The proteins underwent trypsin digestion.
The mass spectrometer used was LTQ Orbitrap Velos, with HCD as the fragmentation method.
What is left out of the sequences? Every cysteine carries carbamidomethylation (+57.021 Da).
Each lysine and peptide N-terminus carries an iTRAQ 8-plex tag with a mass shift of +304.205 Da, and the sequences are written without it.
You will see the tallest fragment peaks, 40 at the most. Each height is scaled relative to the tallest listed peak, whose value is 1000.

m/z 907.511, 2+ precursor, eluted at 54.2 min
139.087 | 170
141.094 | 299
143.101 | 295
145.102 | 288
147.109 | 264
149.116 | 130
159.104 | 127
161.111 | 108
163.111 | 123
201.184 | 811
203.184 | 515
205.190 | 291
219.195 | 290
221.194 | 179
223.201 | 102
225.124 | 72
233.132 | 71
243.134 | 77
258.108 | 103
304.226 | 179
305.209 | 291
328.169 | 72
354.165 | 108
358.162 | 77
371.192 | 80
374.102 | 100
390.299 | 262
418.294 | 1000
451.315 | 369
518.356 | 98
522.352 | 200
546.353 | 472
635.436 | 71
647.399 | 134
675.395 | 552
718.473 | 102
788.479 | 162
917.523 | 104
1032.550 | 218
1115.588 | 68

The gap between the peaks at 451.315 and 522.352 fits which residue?
Peak-to-peak difference 71.037; matches alanine (A), residue mass 71.037.

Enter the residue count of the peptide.
Length: 10 residues.

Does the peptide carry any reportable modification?
Reportable modification: yes; oxidation on M7.

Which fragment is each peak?
y1 +K: 451.315
y2 +A: 522.352
y3 +L: 635.436
b1 +I: 418.294
b2 +Q: 546.353
b3 +E: 675.395
b4 +L: 788.479
b5 +E: 917.523
b6 +D: 1032.550
y4-CH4SO: 718.473
b7-CH4SO: 1115.588
a1: 390.299
a2: 518.356
a3: 647.399
internal EL-H2O: 225.124
internal EL: 243.134
internal QE: 258.108
internal LED: 358.162
internal QEL: 371.192
tag ion: 305.209

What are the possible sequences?
IQELEDM[Oxidation]LAK
Chance of being right: 0.99